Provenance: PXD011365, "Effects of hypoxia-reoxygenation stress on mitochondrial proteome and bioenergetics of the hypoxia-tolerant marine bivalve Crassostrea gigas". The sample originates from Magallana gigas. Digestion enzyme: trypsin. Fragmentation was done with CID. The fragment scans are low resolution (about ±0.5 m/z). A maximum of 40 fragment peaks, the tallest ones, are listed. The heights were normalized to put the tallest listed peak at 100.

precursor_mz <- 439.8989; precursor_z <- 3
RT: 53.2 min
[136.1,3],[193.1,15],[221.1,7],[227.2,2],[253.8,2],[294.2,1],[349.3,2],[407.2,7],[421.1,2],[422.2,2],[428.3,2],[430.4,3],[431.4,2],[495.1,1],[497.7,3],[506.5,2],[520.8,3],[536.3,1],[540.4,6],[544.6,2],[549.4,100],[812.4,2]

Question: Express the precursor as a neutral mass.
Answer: With 1.00728 as the proton mass, (m/z − 1.00728) × 3 = 1316.675 Da.

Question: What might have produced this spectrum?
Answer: GYGGKDFSVIFK
Confidence in the match: 0.99

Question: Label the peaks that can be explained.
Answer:
immonium Y: 136.1
a2: 193.1
b2: 221.1
y3: 407.2
y11+++: 421.1
y7++: 428.3
y9++: 520.8
y10-H2O++: 540.4
y10++: 549.4
b8: 812.4

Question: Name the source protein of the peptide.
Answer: 3-hydroxyisobutyrate dehydrogenase (CGI_10016672, K1PR93), residues 379 to 390 (other genes whose proteins hold it: 1).